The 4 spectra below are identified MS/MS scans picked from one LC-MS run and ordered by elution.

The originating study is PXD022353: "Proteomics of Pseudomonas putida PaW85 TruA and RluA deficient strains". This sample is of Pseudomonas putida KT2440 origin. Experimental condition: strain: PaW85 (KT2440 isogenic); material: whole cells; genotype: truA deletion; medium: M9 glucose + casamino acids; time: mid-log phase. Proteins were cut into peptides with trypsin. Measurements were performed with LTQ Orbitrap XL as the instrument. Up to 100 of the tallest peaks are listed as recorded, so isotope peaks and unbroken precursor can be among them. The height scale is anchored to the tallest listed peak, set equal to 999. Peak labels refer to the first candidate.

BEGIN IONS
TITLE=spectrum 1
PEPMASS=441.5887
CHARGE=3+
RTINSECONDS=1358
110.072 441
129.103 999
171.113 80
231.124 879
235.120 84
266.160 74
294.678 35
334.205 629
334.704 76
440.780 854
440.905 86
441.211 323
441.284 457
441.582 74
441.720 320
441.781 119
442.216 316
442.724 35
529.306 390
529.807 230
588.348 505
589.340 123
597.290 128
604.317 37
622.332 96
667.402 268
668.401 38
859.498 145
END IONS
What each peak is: 588.35: y5, 294.68: y5++, 859.50: y8, 529.31: y10++, 266.16: b2, 622.33: b6, 129.10: y1-H2O, 604.32: b6-H2O, 110.07: imm H, 529.81: y10++ isotope
Match: KHPTGTIAQNKK
Conf.: highly likely
Runners-up: nothing close
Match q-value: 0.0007
Residues the ladder does not order: K1-H2, P3-T4, G5-T6, A8-K12

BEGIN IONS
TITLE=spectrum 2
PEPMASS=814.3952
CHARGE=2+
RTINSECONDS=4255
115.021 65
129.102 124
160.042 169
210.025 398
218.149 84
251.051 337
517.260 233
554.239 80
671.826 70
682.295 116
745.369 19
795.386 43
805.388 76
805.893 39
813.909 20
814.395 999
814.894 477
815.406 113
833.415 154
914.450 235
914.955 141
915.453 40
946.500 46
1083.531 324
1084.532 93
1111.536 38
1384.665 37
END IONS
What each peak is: 218.15: y2, 517.26: y5, 833.42: y8, 946.50: y9, 671.83: y12++, 554.24: b5, 682.30: b6, 795.39: b7, 1111.54: b10, 129.10: y1-H2O, 805.39: p-H2O++, 814.40: p++, 805.89: p-H2O++ isotope, 814.89: p++ isotope
Match: IGDHMQIGMKPSDAK
Conf.: highly likely
Runners-up: nothing close
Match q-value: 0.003
Residues the ladder does not order: I1-D3, H4-M5, G8-K10, P11-D13, A14-K15

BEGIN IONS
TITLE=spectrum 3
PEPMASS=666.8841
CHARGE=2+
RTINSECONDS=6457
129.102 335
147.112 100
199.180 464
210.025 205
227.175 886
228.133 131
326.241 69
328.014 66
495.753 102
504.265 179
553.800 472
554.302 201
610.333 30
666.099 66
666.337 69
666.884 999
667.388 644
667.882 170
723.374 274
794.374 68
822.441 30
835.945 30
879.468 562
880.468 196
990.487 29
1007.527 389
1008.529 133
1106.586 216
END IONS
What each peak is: 147.11: y1, 723.37: y6, 822.44: y7, 879.47: y8, 1007.53: y9, 504.27: y9++, 1106.59: y10, 553.80: y10++, 610.33: y11++, 227.18: b2, 326.24: b3, 129.10: y1-H2O, 990.49: y9-NH3, 495.75: y9-NH3++, 199.18: a2, 666.88: p++, 228.13: int. VQ, 554.30: y10++ isotope, 667.39: p++ isotope, 880.47: y8 isotope, 1008.53: y9 isotope
Match: LLVQGVGTRFDK
Conf.: almost certain
Runners-up: nothing close
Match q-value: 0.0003
Residues the ladder does not order: G7-D11

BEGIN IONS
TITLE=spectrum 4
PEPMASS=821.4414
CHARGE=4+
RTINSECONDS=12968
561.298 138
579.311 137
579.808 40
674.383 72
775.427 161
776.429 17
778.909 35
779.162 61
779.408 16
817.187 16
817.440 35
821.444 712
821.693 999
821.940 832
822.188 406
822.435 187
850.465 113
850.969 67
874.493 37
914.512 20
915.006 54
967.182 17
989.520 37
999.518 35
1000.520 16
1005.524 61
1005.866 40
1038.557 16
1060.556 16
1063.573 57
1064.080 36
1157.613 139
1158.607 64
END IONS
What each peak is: 561.30: y5, 674.38: y6, 775.43: y7, 874.49: y8, 989.52: y9, 1060.56: y10, 1157.61: y11, 579.31: y11++, 850.47: y16++, 914.51: y17++, 778.91: y30++++, 999.52: b20++, 1063.57: b21++, 817.19: p-NH3++++, 821.44: p++++, 579.81: y11++ isotope, 776.43: y7 isotope, 779.16: y30++++ isotope, 779.41: y30++++ 2nd isotope, 817.44: p-NH3++++ isotope, 821.69: p++++ isotope, 821.94: p++++ 2nd isotope, 822.19: p++++ 3rd isotope, 850.97: y16++ isotope, 1064.08: b21++ isotope, 1158.61: y11 isotope
Match: VAVDSGKLDDAAAELKSVLDKPADVTLGEISR
Conf.: highly likely
Runners-up: nothing close
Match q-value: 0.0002
Residues the ladder does not order: V1-A2, V3-L15, S17-D20, G28-R32